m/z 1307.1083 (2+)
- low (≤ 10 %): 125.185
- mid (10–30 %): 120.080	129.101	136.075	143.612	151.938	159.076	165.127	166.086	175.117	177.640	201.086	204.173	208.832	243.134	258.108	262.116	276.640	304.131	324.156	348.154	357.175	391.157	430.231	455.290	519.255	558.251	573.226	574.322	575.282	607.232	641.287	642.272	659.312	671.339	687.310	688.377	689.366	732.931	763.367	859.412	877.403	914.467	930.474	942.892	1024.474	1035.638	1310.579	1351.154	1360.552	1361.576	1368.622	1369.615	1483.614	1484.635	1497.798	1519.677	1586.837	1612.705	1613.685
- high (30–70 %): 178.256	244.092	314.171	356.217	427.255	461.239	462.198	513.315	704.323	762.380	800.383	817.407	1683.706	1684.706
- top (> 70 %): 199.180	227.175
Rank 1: LIEAFNEIAEDSEQFDKFYSAF
Match confidence: 99%
Mods: none
Theoretical neutral mass: 2612.1959 Da
Precursor mass error: +2.4 ppm
Cleavages seen: 12 of 21
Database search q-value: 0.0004
Precursor neutral mass: 2612.202 Da
Termini: one end was not made by the enzyme
Peak labels: immonium F 120.080, immonium Y 136.075, y1 166.086, a2 199.180, b2 227.175, internal IEA 314.171, y3 324.156, internal EAF 348.154, b3 356.217, internal NEI 357.175, internal FNE 391.157, b4 427.255, internal IEAF 461.239, internal EAFN 462.198, internal QFDK 519.255, b5 574.322, b6-NH3 671.339, y6 762.380, b7-NH3 800.383, b7 817.407, y7 877.403, y8 1024.474, y11 1368.622, y11 iso1 1369.615, y14 1683.706, y14 iso1 1684.706

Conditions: Conditions of this sample: organism: Saccharomyces cerevisiae. The peptides result from digestion with trypsin. How were the ions fragmented? By HCD.